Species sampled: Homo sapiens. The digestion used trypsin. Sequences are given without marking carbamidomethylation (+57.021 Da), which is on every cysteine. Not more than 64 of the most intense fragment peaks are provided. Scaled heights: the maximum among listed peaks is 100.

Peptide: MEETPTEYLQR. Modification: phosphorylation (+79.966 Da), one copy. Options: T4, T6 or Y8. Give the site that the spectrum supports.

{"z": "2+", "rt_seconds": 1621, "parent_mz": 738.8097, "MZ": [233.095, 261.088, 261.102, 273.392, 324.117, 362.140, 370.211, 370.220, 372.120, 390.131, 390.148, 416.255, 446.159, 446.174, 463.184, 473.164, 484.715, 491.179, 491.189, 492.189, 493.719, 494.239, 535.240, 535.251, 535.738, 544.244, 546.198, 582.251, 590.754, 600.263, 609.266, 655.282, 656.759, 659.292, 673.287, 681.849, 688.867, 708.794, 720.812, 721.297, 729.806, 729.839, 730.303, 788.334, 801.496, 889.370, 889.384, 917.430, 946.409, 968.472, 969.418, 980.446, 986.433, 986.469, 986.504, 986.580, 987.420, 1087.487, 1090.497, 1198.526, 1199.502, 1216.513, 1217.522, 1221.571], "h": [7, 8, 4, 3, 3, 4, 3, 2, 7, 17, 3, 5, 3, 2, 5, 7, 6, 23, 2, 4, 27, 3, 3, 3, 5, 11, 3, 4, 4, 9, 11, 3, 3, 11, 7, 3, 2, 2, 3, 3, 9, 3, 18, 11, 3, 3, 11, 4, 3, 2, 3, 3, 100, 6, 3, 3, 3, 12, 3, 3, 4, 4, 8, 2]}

The modification is placed on Y8, which gives MEETPTEY[+79.9663]LQR. Modification at Y8 explains y4 at 659.292 and y5 at 788.334; modification at T6 does not. Y8, not T4, is consistent with b4 at 491.179, y7++ at 493.719 and y7 at 986.433.

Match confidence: confident, 99%
Matched peaks:
  416.26 y3
  659.29 y4
  788.33 y5
  889.38 y6
  986.43 y7
  493.72 y7++
  1087.49 y8
  544.24 y8++
  1216.51 y9
  673.29 y10++
  261.09 b2
  390.13 b3
  491.18 b4
  969.42 y7-NH3
  484.72 y7-H2O++
  535.24 y8-H2O++
  535.74 y8-NH3++
  1198.53 y9-H2O
  1199.50 y9-NH3
  600.26 y9-NH3++
  372.12 b3-H2O
  473.16 b4-H2O
  233.10 a2
  362.14 a3
  463.18 a4
  729.81 precursor-H2O++
  730.30 precursor-NH3++